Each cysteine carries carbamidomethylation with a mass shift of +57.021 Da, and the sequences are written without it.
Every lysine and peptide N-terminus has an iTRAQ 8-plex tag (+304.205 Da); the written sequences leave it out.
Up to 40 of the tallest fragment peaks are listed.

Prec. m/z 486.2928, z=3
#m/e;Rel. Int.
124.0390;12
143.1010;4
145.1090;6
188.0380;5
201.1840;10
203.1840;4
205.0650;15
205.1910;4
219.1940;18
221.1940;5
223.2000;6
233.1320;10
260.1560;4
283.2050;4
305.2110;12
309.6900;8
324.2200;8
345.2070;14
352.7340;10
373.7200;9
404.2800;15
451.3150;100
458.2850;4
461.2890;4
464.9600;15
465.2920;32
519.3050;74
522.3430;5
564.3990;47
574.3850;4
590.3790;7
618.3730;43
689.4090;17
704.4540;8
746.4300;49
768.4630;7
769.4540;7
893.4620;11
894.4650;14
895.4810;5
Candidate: VDVAGM[+15.9949]IK (confident, 99%)
Modified residues: oxidation on M6
Calculated mass: 1455.8581 Da
Backbone bonds with an ion: 7 of 7
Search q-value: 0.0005
Assigned peaks:
451.3150	y1
564.3990	y2
404.2800	b1
519.3050	b2
618.3730	b3
689.4090	b4
746.4300	b5
893.4620	b6
704.4540	y4-CH4SO
590.3790	a3
464.9600	precursor-CH4SO+++
205.0650	int GM[+15.9949]
305.2110	intact tag

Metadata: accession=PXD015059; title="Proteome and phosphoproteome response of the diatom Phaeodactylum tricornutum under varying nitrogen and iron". Sampled organism(s): Phaeodactylum tricornutum. Experimental condition: material: cells. The enzyme used for digestion was trypsin. Instrument | LTQ Orbitrap Velos.